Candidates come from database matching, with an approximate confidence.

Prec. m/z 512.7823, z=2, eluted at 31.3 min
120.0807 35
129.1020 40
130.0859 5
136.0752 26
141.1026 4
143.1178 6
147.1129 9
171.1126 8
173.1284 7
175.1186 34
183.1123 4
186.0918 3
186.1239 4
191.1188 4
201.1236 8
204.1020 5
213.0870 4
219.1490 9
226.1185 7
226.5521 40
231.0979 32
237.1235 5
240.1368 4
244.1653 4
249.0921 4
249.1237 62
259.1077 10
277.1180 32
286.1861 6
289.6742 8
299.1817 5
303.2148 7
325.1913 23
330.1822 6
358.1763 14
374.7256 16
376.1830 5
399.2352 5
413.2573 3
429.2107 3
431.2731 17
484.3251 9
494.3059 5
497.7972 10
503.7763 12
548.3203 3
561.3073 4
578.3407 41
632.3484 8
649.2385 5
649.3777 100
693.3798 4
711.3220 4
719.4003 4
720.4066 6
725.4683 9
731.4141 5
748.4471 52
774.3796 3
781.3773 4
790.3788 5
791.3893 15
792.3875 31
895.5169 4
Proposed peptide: EFVAFQKR [99%]
Formula: C48H73N13O12
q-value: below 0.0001
Species: Fervidobacterium pennivorans
Precursor neutral mass: 1023.550 Da
Ions assigned: 175.1186 y1 +R, 303.2148 y2 +K, 431.2731 y3 +Q, 578.3407 y4 +F, 289.6742 y4 2+, 649.3777 y5 +A, 325.1913 y5 2+, 748.4471 y6 +V, 374.7256 y6 2+, 895.5169 y7 +F, 277.1180 b2 +EF, 376.1830 b3 +V, 286.1861 y2-NH3, 561.3073 y4-NH3, 632.3484 y5-NH3, 731.4141 y6-NH3, 259.1077 b2-H2O, 358.1763 b3-H2O, 429.2107 b4-H2O, 249.1237 a2, 503.7763 precursor-H2O 2+, 143.1178 internal VA-CO, 171.1126 internal VA, 120.0807 imm. F

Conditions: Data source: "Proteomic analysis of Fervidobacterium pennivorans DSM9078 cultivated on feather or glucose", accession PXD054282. The sample is from Fervidobacterium pennivorans DSM 9078. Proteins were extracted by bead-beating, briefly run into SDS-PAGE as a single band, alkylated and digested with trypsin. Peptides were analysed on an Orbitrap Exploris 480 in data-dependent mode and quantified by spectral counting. The sample: strain: DSM 9078; genome: CP003260. Peptides were generated by digestion with trypsin. For these measurements the instrument was Orbitrap Exploris 480.